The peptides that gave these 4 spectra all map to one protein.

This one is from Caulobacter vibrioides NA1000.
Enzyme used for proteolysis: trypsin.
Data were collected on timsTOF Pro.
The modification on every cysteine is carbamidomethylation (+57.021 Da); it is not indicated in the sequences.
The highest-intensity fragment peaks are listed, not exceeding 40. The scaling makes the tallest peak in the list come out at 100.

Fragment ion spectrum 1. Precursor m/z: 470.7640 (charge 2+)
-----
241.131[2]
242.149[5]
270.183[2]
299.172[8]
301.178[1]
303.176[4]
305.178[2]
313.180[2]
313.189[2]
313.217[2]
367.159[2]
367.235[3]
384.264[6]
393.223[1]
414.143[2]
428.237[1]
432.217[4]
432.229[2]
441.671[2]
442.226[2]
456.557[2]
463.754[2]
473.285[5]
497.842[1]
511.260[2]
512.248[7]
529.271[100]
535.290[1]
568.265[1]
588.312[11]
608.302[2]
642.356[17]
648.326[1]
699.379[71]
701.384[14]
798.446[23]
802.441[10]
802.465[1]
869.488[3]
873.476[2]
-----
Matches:
- AAVGLPEGAR 99%
Fragment matches: 242.149 = b3; 270.183 = internal VGL; 299.172 = b4; 303.176 = y3; 367.235 = internal VGLP; 432.217 = y4; 511.260 = y5-H2O; 512.248 = y5-NH3; 529.271 = y5; 642.356 = y6; 699.379 = y7; 798.446 = y8; 869.488 = y9

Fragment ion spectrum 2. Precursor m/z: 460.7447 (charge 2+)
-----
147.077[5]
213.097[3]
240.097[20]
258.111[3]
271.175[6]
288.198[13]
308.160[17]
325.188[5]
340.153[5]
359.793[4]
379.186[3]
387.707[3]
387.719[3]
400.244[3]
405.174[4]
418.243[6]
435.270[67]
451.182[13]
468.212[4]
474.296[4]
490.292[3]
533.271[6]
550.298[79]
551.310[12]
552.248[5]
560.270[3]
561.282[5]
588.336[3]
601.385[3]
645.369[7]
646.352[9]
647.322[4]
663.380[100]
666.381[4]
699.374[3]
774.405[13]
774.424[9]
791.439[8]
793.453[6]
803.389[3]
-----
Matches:
- EQLDFLR 99%
Fragment matches: 240.097 = b2-H2O; 258.111 = b2; 271.175 = y2-NH3; 288.198 = y2; 387.707 = y6-NH3²⁺; 418.243 = y3-NH3; 435.270 = y3; 468.212 = b4-H2O; 533.271 = y4-NH3; 550.298 = y4; 645.369 = y5-H2O; 646.352 = y5-NH3; 663.380 = y5; 791.439 = y6

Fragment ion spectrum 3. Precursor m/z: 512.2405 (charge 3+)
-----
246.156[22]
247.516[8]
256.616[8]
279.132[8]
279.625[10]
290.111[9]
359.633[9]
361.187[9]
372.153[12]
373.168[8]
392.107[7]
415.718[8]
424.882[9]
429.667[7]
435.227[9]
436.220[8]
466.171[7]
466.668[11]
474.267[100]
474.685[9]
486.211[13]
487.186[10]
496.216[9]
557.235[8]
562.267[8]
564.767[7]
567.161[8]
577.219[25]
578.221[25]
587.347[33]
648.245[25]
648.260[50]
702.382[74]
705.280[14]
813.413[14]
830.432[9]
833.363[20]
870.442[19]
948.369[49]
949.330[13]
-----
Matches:
- KGACCAGQDILDAR 99%
Fragment matches: 246.156 = y2; 361.187 = y3; 372.153 = internal AGQD; 392.107 = internal ACC; 415.718 = y7²⁺; 435.227 = y8-H2O²⁺; 466.171 = b9-NH3²⁺; 474.267 = y4; 474.685 = b9²⁺; 577.219 = b5; 587.347 = y5; 648.260 = b6; 702.382 = y6; 705.280 = b7; 813.413 = y7-NH3; 830.432 = y7; 870.442 = y8-NH3; 948.369 = b9

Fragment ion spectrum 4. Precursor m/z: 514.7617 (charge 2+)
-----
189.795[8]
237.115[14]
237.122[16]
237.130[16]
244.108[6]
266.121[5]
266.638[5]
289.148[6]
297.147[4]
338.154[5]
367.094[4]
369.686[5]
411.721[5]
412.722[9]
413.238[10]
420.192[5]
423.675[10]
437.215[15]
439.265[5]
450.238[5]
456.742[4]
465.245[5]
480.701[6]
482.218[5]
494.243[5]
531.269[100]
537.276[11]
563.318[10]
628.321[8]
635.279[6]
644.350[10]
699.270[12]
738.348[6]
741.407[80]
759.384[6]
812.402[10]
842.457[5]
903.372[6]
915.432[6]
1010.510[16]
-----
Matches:
- GETPIPCVR 99%
Fragment matches: 412.722 = y7-H2O²⁺; 531.269 = y4; 644.350 = y5; 741.407 = y6; 842.457 = y7

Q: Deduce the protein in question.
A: tRNA-specific 2-thiouridylase MnmA (mnmA, P58074).

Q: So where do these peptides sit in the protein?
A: AAVGLPEGAR (3-12), KGACCAGQDILDAR (54-67), GETPIPCVR (101-109), EQLDFLR (171-177).

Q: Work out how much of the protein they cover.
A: The peptides cover 40 of the 383 residues, i.e. 10%.